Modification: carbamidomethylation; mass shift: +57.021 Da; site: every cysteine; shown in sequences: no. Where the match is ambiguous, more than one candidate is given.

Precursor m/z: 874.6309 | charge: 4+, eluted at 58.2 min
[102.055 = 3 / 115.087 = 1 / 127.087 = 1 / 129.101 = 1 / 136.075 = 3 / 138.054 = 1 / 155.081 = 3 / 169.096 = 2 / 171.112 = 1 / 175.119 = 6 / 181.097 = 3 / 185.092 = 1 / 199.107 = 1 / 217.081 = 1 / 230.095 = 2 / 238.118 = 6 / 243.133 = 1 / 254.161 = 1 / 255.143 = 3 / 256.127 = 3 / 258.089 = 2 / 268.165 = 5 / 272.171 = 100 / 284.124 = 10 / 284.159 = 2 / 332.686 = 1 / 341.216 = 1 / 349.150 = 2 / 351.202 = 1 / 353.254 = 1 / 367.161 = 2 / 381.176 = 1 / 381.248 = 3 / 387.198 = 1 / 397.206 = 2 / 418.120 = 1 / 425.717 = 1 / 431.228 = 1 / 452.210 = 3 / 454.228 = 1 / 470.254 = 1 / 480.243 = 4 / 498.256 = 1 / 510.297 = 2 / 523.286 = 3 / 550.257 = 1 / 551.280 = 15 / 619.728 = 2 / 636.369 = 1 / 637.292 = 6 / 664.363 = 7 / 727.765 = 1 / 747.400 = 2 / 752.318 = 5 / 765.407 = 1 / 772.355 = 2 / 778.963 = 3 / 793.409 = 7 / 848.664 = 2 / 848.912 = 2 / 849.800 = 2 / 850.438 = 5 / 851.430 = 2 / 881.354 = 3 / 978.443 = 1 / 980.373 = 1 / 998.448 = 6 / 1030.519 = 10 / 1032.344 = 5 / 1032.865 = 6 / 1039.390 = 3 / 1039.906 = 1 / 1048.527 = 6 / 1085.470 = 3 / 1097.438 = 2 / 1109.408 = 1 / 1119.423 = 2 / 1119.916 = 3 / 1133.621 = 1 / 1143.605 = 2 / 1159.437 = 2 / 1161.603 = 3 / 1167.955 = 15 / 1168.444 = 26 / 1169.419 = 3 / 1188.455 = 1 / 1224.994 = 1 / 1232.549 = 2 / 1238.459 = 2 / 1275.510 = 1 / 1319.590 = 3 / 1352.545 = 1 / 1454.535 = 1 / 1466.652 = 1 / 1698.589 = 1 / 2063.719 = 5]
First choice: PGEPAVLEGPTLPCCYGRGEEESEEDSYDPR (0.99)
Monoisotopic mass: 3494.4878 Da; Mass error: +1.9 ppm; Intensity explained: 77%; Cleavages seen: 20 of 30; Neutral mass: 3494.494 Da; Termini: one end was not made by the enzyme
Explained peaks: 175.119 [y1]; 272.171 [y2]; 387.198 [y3]; 550.257 [y4]; 637.292 [y5]; 752.318 [y6]; 881.354 [y7]; 1097.438 [y9]; 1039.390 [y17 2+]; 1119.423 [y18 2+]; 1167.955 [y19 2+]; 778.963 [y19 3+]; 155.081 [b2]; 284.124 [b3]; 381.176 [b4]; 452.210 [b5]; 551.280 [b6]; 664.363 [b7]; 793.409 [b8]; 850.438 [b9]; 1048.527 [b11]; 1161.603 [b12]; 254.161 [y2-H2O]; 255.143 [y2-NH3]; 1159.437 [y19-NH3 2+]; 1030.519 [b11-H2O]; 1143.605 [b12-H2O]; 127.087 [a2]; 256.127 [a3]; 523.286 [a6]; 636.369 [a7]; 765.407 [a8]; 1133.621 [a12]; 169.096 [int(PA)]; 171.112 [int(AV)]; 181.097 [int(PT-H2O)]; 199.107 [int(PT)]; 217.081 [int(ES)]; 230.095 [int(PC-CO)]; 243.133 [int(LE)]; 258.089 [int(PC)]; 268.165 [int(PAV)]; 381.248 [int(PAVL)]; 397.206 [int(EPAV)]; 418.120 [int(PCC)]; 510.297 [int(PAVLE)]; 102.055 [immonium E]; 136.075 [immonium Y]; 851.430 [b9 13C]; 1039.906 [y17 2+ 13C]; 1119.916 [y18 2+ 13C]; 1168.444 [y19 2+ 13C]

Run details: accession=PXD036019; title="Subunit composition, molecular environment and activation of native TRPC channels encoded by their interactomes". The study covers Mus musculus and Rattus norvegicus. Conditions of this sample: material: brain plasma membrane-enriched fraction; genotype: TRPC1 knockout; treatment: affinity purification with anti-TRPC1 antibodies (1A+1B); extract: solubilised in ComplexioLyte CL-91. Digest: trypsin.